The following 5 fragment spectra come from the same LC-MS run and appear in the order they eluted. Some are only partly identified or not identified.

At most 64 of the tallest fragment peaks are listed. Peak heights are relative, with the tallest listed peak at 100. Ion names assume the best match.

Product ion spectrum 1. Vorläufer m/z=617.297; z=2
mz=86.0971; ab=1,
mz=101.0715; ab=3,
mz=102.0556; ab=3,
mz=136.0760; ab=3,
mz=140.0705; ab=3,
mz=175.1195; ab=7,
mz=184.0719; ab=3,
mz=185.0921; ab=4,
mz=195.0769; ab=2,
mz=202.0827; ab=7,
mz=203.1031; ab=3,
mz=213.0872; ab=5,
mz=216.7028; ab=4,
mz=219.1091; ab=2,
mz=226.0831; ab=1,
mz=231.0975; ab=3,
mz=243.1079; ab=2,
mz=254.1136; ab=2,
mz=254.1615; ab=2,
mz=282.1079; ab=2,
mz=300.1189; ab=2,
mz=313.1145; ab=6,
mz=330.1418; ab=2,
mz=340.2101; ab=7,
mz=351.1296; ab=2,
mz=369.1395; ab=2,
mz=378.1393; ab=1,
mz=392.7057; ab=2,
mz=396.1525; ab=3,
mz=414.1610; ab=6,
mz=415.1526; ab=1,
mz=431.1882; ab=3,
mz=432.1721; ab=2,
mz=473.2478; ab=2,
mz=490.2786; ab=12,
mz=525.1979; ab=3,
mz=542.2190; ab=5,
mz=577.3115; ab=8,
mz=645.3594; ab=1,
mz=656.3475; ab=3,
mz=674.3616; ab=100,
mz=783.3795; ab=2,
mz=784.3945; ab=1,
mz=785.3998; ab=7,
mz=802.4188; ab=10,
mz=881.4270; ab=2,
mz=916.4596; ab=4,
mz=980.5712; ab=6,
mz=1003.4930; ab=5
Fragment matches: 175.1195 = y1 | 490.2786 = y4 | 577.3115 = y5 | 674.3616 = y6 | 802.4188 = y7 | 916.4596 = y8 | 1003.4930 = y9 | 231.0975 = b2 | 432.1721 = b4 | 473.2478 = y4-NH3 | 656.3475 = y6-H2O | 785.3998 = y7-NH3 | 392.7057 = y7-H2O 2+ | 213.0872 = b2-H2O | 300.1189 = b3-H2O | 414.1610 = b4-H2O | 542.2190 = b5-H2O | 102.0556 = a1 | 203.1031 = a2 | 184.0719 = SN-H2O internal | 185.0921 = PS internal | 202.0827 = SN internal | 243.1079 = NQ internal | 330.1418 = SNQ internal | 431.1882 = TSNQ internal | 101.0715 = imm. Q
Peptide call: ETSNQPSPAFR
Confidence: high, 99%
Bond coverage: 7 of 10 | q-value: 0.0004

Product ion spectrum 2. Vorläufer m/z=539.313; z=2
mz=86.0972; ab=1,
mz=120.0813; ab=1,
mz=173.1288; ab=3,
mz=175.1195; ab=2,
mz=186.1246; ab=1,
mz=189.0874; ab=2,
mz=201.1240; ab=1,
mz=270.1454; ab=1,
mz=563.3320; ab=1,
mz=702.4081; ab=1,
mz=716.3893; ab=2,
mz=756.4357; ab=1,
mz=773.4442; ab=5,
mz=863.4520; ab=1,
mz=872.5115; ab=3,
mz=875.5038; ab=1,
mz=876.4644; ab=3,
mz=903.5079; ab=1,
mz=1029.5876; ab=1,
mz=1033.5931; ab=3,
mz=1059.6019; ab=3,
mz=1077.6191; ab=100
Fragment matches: 175.1195 = y1 | 563.3320 = y4 | 189.0874 = b2 | 756.4357 = b7 | 903.5079 = b8 | 702.4081 = y5-NH3 | 773.4442 = y6-NH3 | 872.5115 = y7-NH3 | 270.1454 = b3-H2O | 1077.6191 = prec | 86.0972 = imm. L/I | 120.0813 = imm. F
Peptide call: STVARIQFR
Confidence: high, 99%
Bond coverage: 4 of 8 | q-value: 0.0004

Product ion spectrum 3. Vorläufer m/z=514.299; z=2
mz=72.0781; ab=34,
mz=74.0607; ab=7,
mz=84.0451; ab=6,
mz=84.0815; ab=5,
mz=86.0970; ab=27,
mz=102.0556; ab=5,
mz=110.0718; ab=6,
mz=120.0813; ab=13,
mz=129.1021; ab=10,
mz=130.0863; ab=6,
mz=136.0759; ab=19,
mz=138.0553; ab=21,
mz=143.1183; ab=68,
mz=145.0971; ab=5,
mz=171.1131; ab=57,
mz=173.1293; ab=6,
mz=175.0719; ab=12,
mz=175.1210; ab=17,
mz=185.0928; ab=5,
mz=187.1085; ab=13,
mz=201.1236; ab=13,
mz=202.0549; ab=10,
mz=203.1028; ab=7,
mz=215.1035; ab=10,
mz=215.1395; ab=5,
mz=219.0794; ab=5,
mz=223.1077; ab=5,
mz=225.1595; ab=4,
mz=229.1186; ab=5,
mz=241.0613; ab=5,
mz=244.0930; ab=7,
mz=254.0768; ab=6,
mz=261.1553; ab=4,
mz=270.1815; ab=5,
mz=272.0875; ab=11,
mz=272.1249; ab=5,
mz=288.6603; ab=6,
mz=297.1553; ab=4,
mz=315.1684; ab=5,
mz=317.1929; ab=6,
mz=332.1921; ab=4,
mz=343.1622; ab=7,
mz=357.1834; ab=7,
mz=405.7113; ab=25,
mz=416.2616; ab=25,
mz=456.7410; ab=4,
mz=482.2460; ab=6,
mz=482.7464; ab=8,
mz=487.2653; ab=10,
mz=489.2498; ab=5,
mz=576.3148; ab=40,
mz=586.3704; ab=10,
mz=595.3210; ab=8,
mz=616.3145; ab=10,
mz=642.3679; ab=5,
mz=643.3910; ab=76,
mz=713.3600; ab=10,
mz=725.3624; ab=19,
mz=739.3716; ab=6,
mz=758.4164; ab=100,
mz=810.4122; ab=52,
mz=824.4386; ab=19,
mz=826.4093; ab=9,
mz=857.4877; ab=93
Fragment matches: 175.1210 = y1 | 317.1929 = y3 | 416.2616 = y4 | 586.3704 = y6 | 643.3910 = y7 | 758.4164 = y8 | 857.4877 = y9 | 171.1131 = b2 | 270.1815 = b3 | 143.1183 = a2 | 187.1085 = VD-CO internal | 215.1035 = VD internal | 244.0930 = DGA internal | 272.1249 = VDG internal | 343.1622 = VDGA internal
Peptide call: AVVDGAVVAAR
Confidence: high, 99%
Bond coverage: 7 of 10 | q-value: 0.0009

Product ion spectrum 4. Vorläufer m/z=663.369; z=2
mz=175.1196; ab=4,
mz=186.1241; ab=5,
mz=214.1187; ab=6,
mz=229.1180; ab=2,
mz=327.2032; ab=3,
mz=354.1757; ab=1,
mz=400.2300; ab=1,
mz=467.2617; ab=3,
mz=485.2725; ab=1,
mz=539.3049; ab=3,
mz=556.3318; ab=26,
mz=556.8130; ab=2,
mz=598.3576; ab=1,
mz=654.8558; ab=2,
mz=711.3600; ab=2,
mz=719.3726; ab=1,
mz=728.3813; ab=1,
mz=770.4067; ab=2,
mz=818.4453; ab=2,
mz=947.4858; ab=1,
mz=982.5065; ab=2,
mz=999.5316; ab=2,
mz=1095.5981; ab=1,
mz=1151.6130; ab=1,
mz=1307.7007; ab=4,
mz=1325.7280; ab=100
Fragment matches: 175.1196 = y1 | 556.3318 = y4 | 728.3813 = y6 | 999.5316 = y9 | 556.8130 = y10 2+ | 214.1187 = b2 | 327.2032 = b3 | 485.2725 = b5 | 598.3576 = b6 | 770.4067 = b8 | 1151.6130 = b11 | 539.3049 = y4-NH3 | 711.3600 = y6-NH3 | 982.5065 = y9-NH3 | 1095.5981 = y10-NH3 | 467.2617 = b5-H2O | 186.1241 = a2 | 654.8558 = prec-NH3 2+ | 1325.7280 = prec
Peptide call: NVISALGDPQRR
Confidence: high, 99%
Bond coverage: 6 of 11 | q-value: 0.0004

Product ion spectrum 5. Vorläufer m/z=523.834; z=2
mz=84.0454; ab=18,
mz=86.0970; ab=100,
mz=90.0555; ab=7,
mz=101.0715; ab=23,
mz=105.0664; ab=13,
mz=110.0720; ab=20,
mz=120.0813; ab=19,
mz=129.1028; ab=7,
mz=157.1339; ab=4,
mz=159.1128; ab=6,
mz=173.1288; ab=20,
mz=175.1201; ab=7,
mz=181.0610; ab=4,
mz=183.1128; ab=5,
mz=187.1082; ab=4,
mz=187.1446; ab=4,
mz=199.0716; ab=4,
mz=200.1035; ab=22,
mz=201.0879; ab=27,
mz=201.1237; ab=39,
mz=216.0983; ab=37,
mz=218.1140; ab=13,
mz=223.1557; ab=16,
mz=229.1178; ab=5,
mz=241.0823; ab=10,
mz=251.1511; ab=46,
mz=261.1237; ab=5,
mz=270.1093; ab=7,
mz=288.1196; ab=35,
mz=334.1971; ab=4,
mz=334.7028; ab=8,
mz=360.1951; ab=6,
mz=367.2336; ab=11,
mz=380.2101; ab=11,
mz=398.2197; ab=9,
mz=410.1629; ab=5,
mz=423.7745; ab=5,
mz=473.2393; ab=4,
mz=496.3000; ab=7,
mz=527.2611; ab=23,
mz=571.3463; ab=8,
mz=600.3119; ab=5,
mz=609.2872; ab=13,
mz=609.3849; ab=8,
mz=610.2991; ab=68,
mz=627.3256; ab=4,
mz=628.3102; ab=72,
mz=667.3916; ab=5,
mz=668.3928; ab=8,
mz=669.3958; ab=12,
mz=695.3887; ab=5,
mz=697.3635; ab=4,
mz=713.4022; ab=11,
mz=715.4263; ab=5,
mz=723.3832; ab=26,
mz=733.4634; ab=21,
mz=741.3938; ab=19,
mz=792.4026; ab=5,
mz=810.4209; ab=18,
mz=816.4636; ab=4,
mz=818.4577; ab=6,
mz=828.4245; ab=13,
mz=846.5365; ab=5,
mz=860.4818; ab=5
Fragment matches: 733.4634 = y6 | 367.2336 = y6 2+ | 846.5365 = y7 | 423.7745 = y7 2+ | 201.1237 = b2 | 183.1128 = b2-H2O | 173.1288 = a2 | 86.0970 = imm. L/I
Peptide call: SLLPYVKKV
Confidence: medium, 80%
Runners-up: something unlisted, very low, 20%

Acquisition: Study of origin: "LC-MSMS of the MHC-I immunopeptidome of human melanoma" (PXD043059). This sample is of Homo sapiens origin. Sample details: extract: MHC class I immunoprecipitated peptides. Was there a digestion step? No, the peptides were measured without protease treatment. Mass spectrometer: orbitrap.